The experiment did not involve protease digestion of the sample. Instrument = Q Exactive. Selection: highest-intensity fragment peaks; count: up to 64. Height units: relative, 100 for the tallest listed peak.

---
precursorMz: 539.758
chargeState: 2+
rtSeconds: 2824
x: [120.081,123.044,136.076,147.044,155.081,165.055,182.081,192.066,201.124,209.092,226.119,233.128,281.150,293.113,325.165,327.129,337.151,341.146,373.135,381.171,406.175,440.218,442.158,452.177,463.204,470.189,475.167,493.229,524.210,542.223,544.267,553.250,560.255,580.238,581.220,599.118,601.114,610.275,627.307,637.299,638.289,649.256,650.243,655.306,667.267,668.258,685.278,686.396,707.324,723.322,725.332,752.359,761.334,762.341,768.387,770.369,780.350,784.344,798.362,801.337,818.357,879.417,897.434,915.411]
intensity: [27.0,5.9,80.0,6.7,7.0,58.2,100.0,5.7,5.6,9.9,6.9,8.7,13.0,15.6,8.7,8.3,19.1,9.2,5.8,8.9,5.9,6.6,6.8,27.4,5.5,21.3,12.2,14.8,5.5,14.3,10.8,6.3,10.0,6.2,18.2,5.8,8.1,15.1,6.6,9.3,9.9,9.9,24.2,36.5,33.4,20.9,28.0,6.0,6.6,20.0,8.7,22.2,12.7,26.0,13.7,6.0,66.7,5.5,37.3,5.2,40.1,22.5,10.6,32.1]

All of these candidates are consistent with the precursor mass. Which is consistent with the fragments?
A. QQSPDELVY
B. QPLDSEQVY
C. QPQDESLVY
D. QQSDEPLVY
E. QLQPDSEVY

C, which is QPQDESLVY. Matched b and y ions by option: 5 for A, 5 for B, 7 for C, 5 for D and 4 for E.

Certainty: 99%
Peak labels: 136.076 immonium Y, 182.081 y1, 201.124 int. SL, 209.092 b2-NH3, 226.119 b2, 281.150 y2, 337.151 b3-NH3, 341.146 int. PQD, 373.135 int. QDE, 452.177 b4-NH3, 470.189 int. PQDE, 580.238 b5-H2O, 581.220 b5-NH3, 667.267 b6-H2O, 668.258 b6-NH3, 685.278 b6, 707.324 y6-H2O, 725.332 y6, 770.369 a7, 780.350 b7-H2O, 798.362 b7, 879.417 b8-H2O, 897.434 b8